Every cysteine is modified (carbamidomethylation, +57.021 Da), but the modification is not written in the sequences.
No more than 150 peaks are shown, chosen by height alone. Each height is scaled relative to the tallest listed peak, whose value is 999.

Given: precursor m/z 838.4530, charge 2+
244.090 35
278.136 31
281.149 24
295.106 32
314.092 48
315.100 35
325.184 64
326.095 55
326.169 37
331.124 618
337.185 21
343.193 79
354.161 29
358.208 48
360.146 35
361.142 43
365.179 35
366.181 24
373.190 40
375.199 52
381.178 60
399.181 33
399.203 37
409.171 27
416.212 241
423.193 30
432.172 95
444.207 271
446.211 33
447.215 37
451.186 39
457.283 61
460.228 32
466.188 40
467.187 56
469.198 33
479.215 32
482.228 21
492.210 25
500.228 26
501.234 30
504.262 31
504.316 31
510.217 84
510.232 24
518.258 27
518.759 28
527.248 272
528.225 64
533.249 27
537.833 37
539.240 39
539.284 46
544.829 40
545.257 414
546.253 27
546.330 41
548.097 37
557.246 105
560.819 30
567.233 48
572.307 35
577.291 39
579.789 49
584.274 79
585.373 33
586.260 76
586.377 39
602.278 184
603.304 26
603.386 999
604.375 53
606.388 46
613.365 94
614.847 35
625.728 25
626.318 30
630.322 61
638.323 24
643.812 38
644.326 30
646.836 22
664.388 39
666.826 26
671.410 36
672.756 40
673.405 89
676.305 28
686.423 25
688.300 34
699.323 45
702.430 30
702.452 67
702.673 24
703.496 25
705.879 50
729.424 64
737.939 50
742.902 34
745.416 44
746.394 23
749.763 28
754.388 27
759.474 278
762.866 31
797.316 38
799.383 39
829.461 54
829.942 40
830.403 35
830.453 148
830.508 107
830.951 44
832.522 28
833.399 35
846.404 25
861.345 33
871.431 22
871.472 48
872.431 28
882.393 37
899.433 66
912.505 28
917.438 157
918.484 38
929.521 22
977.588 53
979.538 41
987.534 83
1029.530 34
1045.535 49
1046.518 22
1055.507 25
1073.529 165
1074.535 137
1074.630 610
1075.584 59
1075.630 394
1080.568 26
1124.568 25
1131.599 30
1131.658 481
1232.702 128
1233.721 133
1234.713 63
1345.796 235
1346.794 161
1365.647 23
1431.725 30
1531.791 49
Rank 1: SDQLTGPFAGVPFLVK
Probability correct: 0.99
Alternative assignments: n/a
Elemental formula: C79H122N18O22
Monoisotopic mass: 1674.8981 Da
Bonds covered: 9 of 15
Protein: Amidase family protein (CCNA_01384, A0A0H3C7T1)
Residues: 87-102
Precursor neutral mass: 1674.891 Da
Order not shown by the fragments: S1-Q3, P12-K16
Ions assigned: 603.386 = y5 | 331.124 = b3 | 1074.630 = y10 | 1131.658 = y11 | 545.257 = b5 | 1075.630 = y10+i | 759.474 = y7 | 527.248 = b5-H2O | 444.207 = b4 | 416.212 = a4 | 1345.796 = y13 | 602.278 = b6 | 1073.529 = b11 | 1346.794 = y13+i | 917.438 = b9 | 1074.535 = b11+i | 1232.702 = y12 | 830.508 = y8 | 673.405 = y13^2 | 584.274 = b6-H2O | 702.452 = y6 | 899.433 = b9-H2O | 528.225 = b5-NH3 | 457.283 = int(VPFL) | 829.461 = precursor-H2O^2 | 977.588 = y9 | 1045.535 = a11 | 314.092 = b3-NH3 | 699.323 = b7 | 373.190 = int(GPFA) | 829.942 = precursor-NH3^2 | 664.388 = y13-H2O^2 | 244.090 = int(DQ) | 846.404 = b8 | 1055.507 = b11-H2O

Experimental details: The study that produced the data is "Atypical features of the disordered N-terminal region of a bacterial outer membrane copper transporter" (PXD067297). The sample was sourced from Caulobacter vibrioides NA1000. Sample details: strain: NA1000; medium: PYE. Digestion of the proteins employed trypsin. Instrument = timsTOF Pro.